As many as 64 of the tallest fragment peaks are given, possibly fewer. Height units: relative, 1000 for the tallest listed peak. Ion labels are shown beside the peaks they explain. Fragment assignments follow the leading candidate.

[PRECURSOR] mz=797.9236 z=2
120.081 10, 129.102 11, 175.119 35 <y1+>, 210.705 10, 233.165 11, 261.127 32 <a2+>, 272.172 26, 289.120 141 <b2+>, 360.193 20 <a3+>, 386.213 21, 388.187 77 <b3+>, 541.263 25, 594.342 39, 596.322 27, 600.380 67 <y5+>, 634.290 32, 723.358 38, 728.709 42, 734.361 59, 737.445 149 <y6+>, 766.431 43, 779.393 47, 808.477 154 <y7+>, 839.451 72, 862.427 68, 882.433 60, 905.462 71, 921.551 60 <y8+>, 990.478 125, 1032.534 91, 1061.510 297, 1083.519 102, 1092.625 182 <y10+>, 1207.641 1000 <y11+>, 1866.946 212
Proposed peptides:
  (fo)-M(ox)LVDGNLAHNVLVR | 85%
Modified residues: formylation on the N-terminus and oxidation on M1
Monoisotopic mass: 1593.8297 Da
Matched intensity: 55%
Backbone bonds with an ion: 8 of 13
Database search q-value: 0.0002
Source protein: NADH dehydrogenase [ubiquinone] 1 alpha subcomplex subunit 12 (CHLRE_11g467767v5, Q6UP31)
Location: 31-44
Observed mass: 1593.833 Da

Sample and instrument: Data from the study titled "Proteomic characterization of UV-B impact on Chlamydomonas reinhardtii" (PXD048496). The sample originates from Chlamydomonas reinhardtii. Recorded for this sample: material: cells, membrane-enriched pellet; treatment: UV-B; time: 16 h; medium: High Salt Medium. Enzyme: trypsin. Instrument | Q Exactive HF.